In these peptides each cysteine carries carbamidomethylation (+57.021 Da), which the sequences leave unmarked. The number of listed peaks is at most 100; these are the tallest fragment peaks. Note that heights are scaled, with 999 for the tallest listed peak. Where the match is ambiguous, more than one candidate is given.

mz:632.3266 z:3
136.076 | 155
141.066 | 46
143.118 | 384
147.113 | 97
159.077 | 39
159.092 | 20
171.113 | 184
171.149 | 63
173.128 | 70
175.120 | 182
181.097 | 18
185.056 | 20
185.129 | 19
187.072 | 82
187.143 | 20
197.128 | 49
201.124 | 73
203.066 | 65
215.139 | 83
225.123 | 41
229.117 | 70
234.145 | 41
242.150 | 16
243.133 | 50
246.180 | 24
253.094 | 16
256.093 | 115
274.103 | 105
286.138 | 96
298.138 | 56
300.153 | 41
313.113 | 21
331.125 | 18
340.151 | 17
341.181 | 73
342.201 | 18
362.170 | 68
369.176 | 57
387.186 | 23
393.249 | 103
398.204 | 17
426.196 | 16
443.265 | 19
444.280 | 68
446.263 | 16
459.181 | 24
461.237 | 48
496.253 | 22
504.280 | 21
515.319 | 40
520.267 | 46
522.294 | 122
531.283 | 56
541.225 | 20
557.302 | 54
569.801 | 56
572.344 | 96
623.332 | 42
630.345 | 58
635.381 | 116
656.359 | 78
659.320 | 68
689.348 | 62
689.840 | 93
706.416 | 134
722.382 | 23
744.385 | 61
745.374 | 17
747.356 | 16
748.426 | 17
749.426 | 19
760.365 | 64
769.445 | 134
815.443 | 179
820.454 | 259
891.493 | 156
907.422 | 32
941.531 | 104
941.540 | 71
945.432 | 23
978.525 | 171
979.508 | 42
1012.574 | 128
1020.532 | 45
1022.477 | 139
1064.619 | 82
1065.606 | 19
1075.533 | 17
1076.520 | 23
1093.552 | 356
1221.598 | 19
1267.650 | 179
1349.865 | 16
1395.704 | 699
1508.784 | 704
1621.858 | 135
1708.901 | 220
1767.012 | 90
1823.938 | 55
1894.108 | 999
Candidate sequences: {"ADSLIQEVYYRPAVDR": 0.99}
PTMs: none; Molecular formula: C84H131N23O27; Calculated mass: 1893.9585 Da; Precursor error: -0.3 ppm; Intensity explained: 34%; Cleavages seen: 10 of 15; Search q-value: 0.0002; Protein: GPI transamidase component GPI16 (SMACR_03365, A0A8S8ZTZ4); Position in protein: 459-474; Species: Sordaria macrospora; Residues the ladder does not order: Y9-R11, P12-D15
Assigned peaks: Imm-Y 136.076, a2+ 159.077, y1+ 175.120, b2+ 187.072, b3-H2O+ 256.093, b3+ 274.103, internal-AVD 286.138, b4-H2O+ 369.176, b4+ 387.186, y8++ 520.267, y5+ 557.302, y9++ 569.801, y11-H2O++ 689.348, y11-NH3++ 689.840, b13-NH3++ 745.374, y10+ 1267.650, y11+ 1395.704, y12+ 1508.784, y13+ 1621.858, y14+ 1708.901, y15+ 1823.938

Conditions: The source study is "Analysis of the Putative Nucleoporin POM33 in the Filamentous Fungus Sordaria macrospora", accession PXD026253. The sample material stems from Sordaria macrospora. Conditions of this sample: material: mycelium; medium: biomalt maize medium (BMM), liquid; time: 3 days growth; extract: anti-TagRFP-T pulldown, in-gel tryptic digest. Protease: trypsin. Instrument = Q Exactive HF. Processing: isotope clusters collapsed and converted to charge 1; other peaks left as measured.